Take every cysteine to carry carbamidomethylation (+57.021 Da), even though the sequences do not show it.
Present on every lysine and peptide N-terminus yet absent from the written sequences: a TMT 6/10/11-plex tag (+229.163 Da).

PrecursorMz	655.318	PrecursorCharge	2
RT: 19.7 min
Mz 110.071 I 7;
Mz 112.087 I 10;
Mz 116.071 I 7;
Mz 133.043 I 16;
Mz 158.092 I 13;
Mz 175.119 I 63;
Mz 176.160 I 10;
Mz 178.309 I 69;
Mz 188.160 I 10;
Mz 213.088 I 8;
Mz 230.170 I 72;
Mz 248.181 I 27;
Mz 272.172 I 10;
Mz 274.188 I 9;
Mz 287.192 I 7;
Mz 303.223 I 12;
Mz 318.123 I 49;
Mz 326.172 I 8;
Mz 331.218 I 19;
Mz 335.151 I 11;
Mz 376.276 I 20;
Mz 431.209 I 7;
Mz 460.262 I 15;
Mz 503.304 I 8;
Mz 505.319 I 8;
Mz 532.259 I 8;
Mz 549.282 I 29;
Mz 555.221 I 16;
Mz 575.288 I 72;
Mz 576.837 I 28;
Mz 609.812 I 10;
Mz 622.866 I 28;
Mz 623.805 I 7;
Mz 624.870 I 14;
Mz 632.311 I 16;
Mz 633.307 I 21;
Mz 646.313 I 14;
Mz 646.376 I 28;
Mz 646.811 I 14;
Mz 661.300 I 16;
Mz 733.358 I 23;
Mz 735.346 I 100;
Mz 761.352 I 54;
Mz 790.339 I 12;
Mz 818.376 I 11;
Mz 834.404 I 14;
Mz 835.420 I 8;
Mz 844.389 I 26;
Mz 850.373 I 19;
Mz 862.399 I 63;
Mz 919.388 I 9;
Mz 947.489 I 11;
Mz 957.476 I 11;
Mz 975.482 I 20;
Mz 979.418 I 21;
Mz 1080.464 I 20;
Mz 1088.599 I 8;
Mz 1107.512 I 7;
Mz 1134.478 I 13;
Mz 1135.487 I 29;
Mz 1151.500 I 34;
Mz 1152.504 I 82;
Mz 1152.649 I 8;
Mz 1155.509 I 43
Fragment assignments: 735.346 y6 | 230.170 whole tag | 575.288 b3 | 862.399 b6 | 175.119 y1 | 761.352 b5 | 318.123 y2-NH3 | 549.282 y4 | 844.389 b6-H2O | 733.358 a5 | 979.418 y8 | 975.482 b7 | 850.373 y7 | 331.218 b1 | 133.043 immonium C(cam) | 661.300 y5-NH3 | 632.311 b4 | 460.262 b2 | 646.811 p-H2O++ isotope | 646.313 p-H2O++ | 834.404 a6 | 158.092 y1-NH3 | 303.223 a1 | 957.476 b7-H2O | 947.489 a7 | 335.151 y2 | 112.087 immonium R-NH3 | 532.259 y4-NH3 | 431.209 y3-NH3
ID: TEDGETLCR, high
Elemental formula: C49[13C]4H89N14[15N]O21S | Calculated monoisotopic mass: 1308.6183 Da | Matched intensity: 56% | Backbone bonds with an ion: 8 of 8 | Observed mass: 1308.621 Da | Order not fixed by the main ion series: none

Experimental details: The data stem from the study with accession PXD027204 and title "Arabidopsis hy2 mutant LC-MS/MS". Sample from Arabidopsis thaliana. The sample was digested using trypsin. Instrument: Orbitrap Fusion Lumos, HCD.